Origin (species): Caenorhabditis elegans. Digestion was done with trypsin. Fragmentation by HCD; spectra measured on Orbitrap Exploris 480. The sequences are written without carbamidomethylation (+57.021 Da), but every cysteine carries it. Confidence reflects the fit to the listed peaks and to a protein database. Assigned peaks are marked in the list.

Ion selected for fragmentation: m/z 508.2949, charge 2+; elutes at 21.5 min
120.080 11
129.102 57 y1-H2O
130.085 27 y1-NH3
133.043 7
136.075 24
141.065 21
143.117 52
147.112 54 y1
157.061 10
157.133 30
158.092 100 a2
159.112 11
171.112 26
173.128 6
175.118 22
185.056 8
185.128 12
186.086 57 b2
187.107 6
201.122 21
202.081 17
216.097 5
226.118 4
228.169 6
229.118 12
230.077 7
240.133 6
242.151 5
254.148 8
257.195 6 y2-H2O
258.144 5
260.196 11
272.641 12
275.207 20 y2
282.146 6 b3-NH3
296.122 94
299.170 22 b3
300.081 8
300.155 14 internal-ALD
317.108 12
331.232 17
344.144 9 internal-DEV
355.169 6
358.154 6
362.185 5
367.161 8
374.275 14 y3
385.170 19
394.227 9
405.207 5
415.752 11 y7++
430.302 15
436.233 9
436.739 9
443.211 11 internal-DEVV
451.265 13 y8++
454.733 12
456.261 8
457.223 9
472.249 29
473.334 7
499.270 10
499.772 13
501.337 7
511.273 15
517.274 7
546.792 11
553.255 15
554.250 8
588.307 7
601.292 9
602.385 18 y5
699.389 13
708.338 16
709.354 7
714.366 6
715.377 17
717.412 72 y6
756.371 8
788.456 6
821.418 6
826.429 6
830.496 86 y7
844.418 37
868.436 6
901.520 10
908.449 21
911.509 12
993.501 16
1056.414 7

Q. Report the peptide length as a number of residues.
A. Number of residues: 9.

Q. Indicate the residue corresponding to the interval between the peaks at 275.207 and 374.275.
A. Between the peaks lies a gap of 99.068, matching valine (V), for which the residue mass is 99.068.

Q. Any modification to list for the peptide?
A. No, none to report.

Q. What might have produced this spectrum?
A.
1) NALDEVVKK, probability 99%

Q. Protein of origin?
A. Signal peptidase complex subunit 2 (spcs-2, Q9XWW1), residues 19 to 27.

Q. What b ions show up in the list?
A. b2 and b3.

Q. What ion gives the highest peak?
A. You are looking at a2 at m/z 158.092, which corresponds to the first 2 residues (NA), charge 1+, minus CO.